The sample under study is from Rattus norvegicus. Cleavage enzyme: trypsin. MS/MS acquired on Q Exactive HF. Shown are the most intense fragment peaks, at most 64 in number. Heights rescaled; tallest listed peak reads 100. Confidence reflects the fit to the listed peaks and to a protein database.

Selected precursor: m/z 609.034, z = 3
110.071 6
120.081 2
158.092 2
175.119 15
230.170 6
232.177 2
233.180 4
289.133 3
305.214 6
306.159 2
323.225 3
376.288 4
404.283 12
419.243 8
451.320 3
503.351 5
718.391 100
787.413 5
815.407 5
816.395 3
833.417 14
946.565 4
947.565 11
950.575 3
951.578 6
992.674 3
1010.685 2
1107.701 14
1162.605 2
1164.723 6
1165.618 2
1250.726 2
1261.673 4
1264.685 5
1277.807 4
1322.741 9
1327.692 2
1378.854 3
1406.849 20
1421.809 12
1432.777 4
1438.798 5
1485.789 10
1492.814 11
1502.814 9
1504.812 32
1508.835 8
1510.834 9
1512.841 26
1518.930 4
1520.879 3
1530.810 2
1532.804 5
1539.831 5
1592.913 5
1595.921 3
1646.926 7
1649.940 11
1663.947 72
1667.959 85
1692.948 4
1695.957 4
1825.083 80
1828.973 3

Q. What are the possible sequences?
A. [+304.2071]-VVGK[+304.2071]N[+0.9840]GLEIMR [99%]

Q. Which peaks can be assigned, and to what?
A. 175.119 -> y1, 306.159 -> y2, 419.243 -> y3, 718.391 -> y6, 833.417 -> y7, 1322.741 -> y9, 1421.809 -> y10, 404.283 -> b1, 503.351 -> b2, 992.674 -> b4, 1107.701 -> b5, 1164.723 -> b6, 1277.807 -> b7, 1406.849 -> b8, 158.092 -> y1-NH3, 289.133 -> y2-NH3, 815.407 -> y7-H2O, 816.395 -> y7-NH3, 376.288 -> a1, 1378.854 -> a8, 1825.083 -> parent, 305.214 -> tag ion